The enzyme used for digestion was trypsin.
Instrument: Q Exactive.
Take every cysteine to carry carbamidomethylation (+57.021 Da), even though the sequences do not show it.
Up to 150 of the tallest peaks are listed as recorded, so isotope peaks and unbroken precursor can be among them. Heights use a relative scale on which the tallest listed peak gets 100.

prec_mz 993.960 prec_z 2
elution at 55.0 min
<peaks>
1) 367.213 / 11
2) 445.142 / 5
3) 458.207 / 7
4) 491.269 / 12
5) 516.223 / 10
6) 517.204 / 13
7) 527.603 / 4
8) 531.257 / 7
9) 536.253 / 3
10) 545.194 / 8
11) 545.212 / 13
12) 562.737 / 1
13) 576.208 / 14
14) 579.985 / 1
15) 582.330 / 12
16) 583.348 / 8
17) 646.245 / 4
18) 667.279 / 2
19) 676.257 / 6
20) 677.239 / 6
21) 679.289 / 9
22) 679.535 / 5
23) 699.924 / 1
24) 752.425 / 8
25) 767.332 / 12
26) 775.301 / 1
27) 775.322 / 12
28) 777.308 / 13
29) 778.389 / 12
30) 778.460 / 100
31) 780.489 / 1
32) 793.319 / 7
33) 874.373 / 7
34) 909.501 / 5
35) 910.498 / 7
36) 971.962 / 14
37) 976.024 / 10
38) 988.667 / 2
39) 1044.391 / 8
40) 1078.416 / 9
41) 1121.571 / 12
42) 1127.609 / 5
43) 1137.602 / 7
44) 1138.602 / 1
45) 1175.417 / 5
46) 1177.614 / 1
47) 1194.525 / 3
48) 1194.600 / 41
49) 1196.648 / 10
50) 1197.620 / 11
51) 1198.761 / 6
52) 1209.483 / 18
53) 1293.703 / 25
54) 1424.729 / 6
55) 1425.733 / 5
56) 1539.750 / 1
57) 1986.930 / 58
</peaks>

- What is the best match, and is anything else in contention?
  EGNFDMVGNNMPVFFIR
Reliability: very high

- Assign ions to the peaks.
  582.330 (y4); 778.460 (y6); 909.501 (y7); 1137.602 (y9); 1194.600 (y10); 1293.703 (y11); 1424.729 (y12); 1539.750 (y13); 793.319 (b7); 1078.416 (b10); 1209.483 (b11); 545.194 (b5-18); 775.301 (b7-18); 1986.930 (prec); 491.269 (internal PVFF); 1138.602 (y9+i); 1425.733 (y12+i)

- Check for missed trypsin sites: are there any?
  None present.

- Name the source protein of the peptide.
  Catalase (CHLRE_09g417150v5, A8J537), residues 130 to 146 (not unique: other genes encoding it, 2).

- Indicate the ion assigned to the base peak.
  The peak at m/z 778.460 belongs to y6, i.e. the last 6 residues (PVFFIR), charge 1+.

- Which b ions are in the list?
  b7, b10 and b11.